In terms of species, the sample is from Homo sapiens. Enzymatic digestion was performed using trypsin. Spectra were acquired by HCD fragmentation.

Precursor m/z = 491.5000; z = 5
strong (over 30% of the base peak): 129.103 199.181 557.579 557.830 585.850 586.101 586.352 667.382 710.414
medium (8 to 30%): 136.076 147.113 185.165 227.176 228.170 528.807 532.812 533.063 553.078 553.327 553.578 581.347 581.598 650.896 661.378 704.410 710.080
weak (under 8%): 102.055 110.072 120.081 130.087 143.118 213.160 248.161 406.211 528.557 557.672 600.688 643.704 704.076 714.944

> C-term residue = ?
K, that is, lysine.

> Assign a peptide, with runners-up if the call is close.
#1 LLVKAEELEKPKETEKVKITK (99%)

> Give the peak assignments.
imm E: 102.055
y(1)-H2O+: 129.103
y(1)-NH3+: 130.087
y(1)+: 147.113
a(2)+: 199.181
b(2)+: 227.176
y(2)+: 248.161
y(14)+++: 557.672
y(15)+++: 600.688
y(16)+++: 643.704
y(11)++: 650.896
y(17)+++: 667.382
y(18)+++: 710.080
y(18)+++ isotope: 710.414
y(12)++: 714.944

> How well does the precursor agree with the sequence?
Theory gives m/z 491.4976; the error is then +4.9 ppm.

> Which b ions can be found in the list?
b2.

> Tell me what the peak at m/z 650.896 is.
m/z 650.896, ion y(11)++, the last 11 residues (PKETEKVKITK), charge 2+.

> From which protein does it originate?
Craniofacial development protein 1 (CFDP1, Q9UEE9), residues 147 to 167.